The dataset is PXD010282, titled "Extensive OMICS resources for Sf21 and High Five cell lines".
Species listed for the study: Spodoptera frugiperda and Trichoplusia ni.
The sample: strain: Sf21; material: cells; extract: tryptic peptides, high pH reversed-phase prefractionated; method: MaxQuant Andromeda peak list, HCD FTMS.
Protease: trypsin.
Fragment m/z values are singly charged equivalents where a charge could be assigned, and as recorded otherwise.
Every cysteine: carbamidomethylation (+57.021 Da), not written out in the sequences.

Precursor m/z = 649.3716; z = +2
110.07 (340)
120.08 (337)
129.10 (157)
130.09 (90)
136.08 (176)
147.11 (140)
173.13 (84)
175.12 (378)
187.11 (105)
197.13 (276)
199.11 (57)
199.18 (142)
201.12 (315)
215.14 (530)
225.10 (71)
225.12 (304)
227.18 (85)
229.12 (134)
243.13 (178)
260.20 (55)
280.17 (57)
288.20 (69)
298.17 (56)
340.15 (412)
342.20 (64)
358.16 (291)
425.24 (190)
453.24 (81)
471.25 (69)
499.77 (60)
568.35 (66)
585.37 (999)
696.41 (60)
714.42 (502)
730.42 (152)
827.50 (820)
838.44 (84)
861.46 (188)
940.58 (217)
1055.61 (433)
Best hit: ELDILEPTVIR - 99%
Calculated monoisotopic mass: 1296.7289 Da | Precursor mass error: -0.2 ppm | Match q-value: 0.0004
Annotation:
173.13 → TV-CO internal
175.12 → y_1
199.11 → PT internal
199.18 → IL-CO internal
201.12 → TV internal
215.14 → a_2
225.12 → b_2-H2O
227.18 → IL internal
229.12 → LD internal
243.13 → b_2
280.17 → PTV-H2O internal
288.20 → y_2
298.17 → PTV internal
340.15 → b_3-H2O
342.20 → LDI internal
358.16 → b_3
453.24 → b_4-H2O
471.25 → b_4
568.35 → y_5-NH3
585.37 → y_5
696.41 → y_6-H2O
714.42 → y_6
827.50 → y_7
940.58 → y_8
1055.61 → y_9